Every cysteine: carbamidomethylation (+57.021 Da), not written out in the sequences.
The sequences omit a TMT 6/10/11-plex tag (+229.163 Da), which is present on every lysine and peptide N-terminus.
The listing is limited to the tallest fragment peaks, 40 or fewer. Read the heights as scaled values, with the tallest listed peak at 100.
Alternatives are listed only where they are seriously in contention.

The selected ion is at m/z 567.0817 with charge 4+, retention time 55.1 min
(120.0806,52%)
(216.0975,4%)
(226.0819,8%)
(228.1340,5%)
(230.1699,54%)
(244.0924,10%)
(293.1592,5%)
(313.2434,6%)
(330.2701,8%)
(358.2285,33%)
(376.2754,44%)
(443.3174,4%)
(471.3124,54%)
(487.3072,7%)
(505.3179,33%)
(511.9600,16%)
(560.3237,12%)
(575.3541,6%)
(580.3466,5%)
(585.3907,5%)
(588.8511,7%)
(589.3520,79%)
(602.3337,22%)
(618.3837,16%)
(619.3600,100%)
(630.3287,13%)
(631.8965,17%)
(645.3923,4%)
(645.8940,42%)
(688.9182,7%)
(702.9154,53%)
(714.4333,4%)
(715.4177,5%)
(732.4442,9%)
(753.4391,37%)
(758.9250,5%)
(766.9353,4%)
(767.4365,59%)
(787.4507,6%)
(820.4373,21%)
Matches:
* QLFSDKLNEINEK (near certain)
Mods: only the fixed ones
Intensity explained: 85%
Cleavages seen: 11 of 12
Taxon: Mus musculus
Observed mass: 2264.298 Da
Annotation:
(120.0806,52%) "imm(F)"
(216.0975,4%) "int NE-CO"
(226.0819,8%) "int NE-H2O"
(228.1340,5%) "int LN"
(230.1699,54%) "whole tag"
(244.0924,10%) "int NE"
(293.1592,5%) "n/a"
(313.2434,6%) "n/a"
(330.2701,8%) "n/a"
(358.2285,33%) "b1+"
(376.2754,44%) "y1+"
(443.3174,4%) "a2+"
(471.3124,54%) "b2+"
(487.3072,7%) "y2-H2O+"
(505.3179,33%) "y2+"
(511.9600,16%) "n/a"
(560.3237,12%) "int SDK"
(575.3541,6%) "n/a"
(580.3466,5%) "b6-H2O++"
(585.3907,5%) "int KLN"
(588.8511,7%) "n/a"
(589.3520,79%) "b6++"
(602.3337,22%) "y3-NH3+"
(618.3837,16%) "b3+"
(619.3600,100%) "y3+"
(630.3287,13%) "n/a"
(631.8965,17%) "n/a"
(645.3923,4%) "n/a"
(645.8940,42%) "b7++"
(688.9182,7%) "n/a"
(702.9154,53%) "b8++"
(714.4333,4%) "y4-H2O+"
(715.4177,5%) "y4-NH3+"
(732.4442,9%) "y4+"
(753.4391,37%) "n/a"
(758.9250,5%) "b9-NH3++"
(766.9353,4%) "n/a"
(767.4365,59%) "b9++"
(787.4507,6%) "n/a"
(820.4373,21%) "b5+"

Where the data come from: Organism(s): Mus musculus. Experimental condition: strain: C57BL/6N; sex: male and female mixed in TMT set. The peptides result from digestion with trypsin. Spectra were recorded on Orbitrap Exploris 240 using HCD fragmentation.